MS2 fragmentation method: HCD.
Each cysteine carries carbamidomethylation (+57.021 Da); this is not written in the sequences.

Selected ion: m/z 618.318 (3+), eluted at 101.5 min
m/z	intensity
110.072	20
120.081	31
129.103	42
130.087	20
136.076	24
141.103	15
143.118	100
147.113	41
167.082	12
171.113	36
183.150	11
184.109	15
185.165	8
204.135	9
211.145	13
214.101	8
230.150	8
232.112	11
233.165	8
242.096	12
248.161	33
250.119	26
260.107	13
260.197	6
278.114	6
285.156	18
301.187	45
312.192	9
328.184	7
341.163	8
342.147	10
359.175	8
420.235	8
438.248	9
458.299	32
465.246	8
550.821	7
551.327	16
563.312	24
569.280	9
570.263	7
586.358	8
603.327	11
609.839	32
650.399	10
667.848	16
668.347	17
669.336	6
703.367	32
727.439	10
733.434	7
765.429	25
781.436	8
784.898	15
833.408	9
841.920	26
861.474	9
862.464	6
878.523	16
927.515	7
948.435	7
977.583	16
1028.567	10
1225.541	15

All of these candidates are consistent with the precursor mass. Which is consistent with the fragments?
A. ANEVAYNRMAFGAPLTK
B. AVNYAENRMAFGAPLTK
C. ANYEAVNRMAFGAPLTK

B fits best.

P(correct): 99%
Ions assigned: 120.081: immonium F | 129.103: y1-H2O | 130.087: y1-NH3 | 136.076: immonium Y | 143.118: a2 | 147.113: y1 | 171.113: b2 | 183.150: PL-CO internal | 211.145: PL internal | 230.150: y2-H2O | 248.161: y2 | 250.119: NY-CO internal | 278.114: NY internal | 285.156: b3 | 312.192: PLT internal | 458.299: y4 | 586.358: y6 | 603.327: y11²⁺ | 667.848: y12²⁺ | 668.347: y12²⁺ M+1 | 703.367: y13²⁺ | 784.898: y14²⁺ | 833.408: y15-NH3²⁺ | 841.920: y15²⁺